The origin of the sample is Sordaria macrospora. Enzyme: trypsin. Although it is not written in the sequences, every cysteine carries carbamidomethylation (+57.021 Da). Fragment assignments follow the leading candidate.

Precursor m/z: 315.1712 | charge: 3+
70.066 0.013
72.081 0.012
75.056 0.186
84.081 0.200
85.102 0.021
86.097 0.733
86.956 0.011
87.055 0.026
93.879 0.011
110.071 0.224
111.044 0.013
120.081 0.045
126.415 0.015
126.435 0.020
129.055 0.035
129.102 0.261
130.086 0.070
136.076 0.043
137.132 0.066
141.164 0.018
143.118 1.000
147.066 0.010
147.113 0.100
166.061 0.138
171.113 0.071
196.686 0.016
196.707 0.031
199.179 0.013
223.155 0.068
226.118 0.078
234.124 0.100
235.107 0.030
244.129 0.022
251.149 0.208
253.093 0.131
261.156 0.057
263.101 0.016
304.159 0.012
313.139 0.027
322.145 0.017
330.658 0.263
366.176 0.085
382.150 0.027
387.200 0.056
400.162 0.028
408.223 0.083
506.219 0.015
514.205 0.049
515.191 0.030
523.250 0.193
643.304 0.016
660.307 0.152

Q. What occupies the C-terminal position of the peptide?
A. K = lysine.

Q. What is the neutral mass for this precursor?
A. The expression (m/z − 1.00728) × 3 evaluates to 942.492 Da.

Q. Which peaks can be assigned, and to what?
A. 147.113 -> y1, 261.156 -> y2, 408.223 -> y3, 523.250 -> y4, 660.307 -> y5, 330.658 -> y5 2+, 387.200 -> y6 2+, 171.113 -> b2, 129.102 -> y1-H2O, 130.086 -> y1-NH3, 244.129 -> y2-NH3, 506.219 -> y4-NH3, 322.145 -> y5-NH3 2+, 143.118 -> a2, 223.155 -> internal-IH-CO, 235.107 -> internal-DF-CO, 251.149 -> internal-IH, 253.093 -> internal-HD, 263.101 -> internal-DF, 366.176 -> internal-IHD, 400.162 -> internal-HDF, 514.205 -> internal-HDFN, 84.081 -> imm(K-NH3), 86.097 -> imm(L/I), 87.055 -> imm(N), 110.071 -> imm(H), 120.081 -> imm(F)

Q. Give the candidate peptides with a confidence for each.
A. GIIHDFNK, probability 99%

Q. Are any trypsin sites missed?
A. None.

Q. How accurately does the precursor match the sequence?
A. The computed m/z is 315.1714; the error is therefore -0.6 ppm.